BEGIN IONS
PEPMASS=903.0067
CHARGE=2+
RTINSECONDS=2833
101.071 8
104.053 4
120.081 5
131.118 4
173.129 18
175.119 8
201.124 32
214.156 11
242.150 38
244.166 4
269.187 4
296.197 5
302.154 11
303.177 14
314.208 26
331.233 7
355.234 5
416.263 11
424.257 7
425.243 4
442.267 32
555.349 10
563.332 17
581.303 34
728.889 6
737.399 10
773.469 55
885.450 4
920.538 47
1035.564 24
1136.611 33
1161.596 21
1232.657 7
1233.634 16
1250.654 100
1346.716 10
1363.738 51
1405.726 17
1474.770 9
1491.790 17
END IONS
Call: SLIQINTDFPIFIQR
Match confidence: 99%
Modified residues: none; Chemical formula: C84H133N21O23; Calculated mass: 1803.9883 Da; Error: +5.8 ppm; Intensity explained: 83%; Bonds covered: 12 of 14
Interpreted peaks:
101.071	Q immonium
120.081	F immonium
173.129	a2
175.119	y1
201.124	b2
214.156	int IQ-CO
242.150	int IQ
296.197	b3-H2O
303.177	y2
314.208	b3
355.234	int LIQ
416.263	y3
424.257	b4-H2O
425.243	b4-NH3
442.267	b4
555.349	b5
563.332	y4
737.399	y12-H2O^2
773.469	y6
920.538	y7
1035.564	y8
1136.611	y9
1233.634	y10-NH3
1250.654	y10
1346.716	y11-NH3
1363.738	y11
1474.770	y12-NH3
1491.790	y12

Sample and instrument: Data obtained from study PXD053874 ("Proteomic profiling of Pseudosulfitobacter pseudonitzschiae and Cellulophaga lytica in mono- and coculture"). The study covers Cellulophaga lytica and Pseudosulfitobacter pseudonitzschiae. Conditions of this sample: material: cells from agar colonies; medium: RMAR agar (1.2% agar). Enzyme used for proteolysis: trypsin. Instrument: Orbitrap Exploris 480, HCD.